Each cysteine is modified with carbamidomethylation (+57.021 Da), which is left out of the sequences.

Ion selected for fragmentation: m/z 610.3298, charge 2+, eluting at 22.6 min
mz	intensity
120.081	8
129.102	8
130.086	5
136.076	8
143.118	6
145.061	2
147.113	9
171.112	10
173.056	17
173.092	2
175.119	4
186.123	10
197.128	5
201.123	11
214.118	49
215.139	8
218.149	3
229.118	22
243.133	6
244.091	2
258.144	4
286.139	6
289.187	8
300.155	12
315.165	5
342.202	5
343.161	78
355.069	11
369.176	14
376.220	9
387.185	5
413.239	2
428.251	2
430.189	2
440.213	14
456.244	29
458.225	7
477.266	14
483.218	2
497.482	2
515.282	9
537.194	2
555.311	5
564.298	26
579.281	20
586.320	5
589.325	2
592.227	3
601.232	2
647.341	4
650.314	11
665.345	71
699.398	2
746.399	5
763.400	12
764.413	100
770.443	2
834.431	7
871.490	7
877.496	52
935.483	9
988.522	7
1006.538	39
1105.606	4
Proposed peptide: [Carbamyl]-AVEIVTSTSAAK (prob. 0.99)
PTMs: carbamylation on the N-terminus | Error: -0.4 ppm | Backbone bonds with an ion: 11 of 11 | Source protein: Zinc finger protein 638 (ZNF638, Q14966) | Organism: Homo sapiens | Measured neutral mass: 1218.645 Da
Annotated peaks:
764.413,y8
343.161,b3
665.345,y7
877.496,y9
214.118,b2
1006.538,y10
456.244,b4
564.298,y6
229.118,int VE
477.266,y5
201.123,y2-NH3
186.123,a2
147.113,y1
376.220,y4
129.102,y1-H2O
215.139,int EI-CO
289.187,y3
988.522,y10-H2O
243.133,int EI
342.202,int VEI
746.399,y8-H2O
130.086,y1-NH3
555.311,b5
315.165,a3
1105.606,y11
647.341,y7-H2O
218.149,y2
428.251,a4

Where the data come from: The analysed material came from Homo sapiens. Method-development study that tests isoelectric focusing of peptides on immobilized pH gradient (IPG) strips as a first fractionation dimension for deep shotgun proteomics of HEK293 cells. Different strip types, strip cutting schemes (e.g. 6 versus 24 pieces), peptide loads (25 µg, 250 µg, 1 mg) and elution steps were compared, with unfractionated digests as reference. Conditions of this sample: run type: fraction series; strain: HEK293; material: cells; fraction: 04. The proteins underwent trypsin digestion. Which fragmentation method? HCD.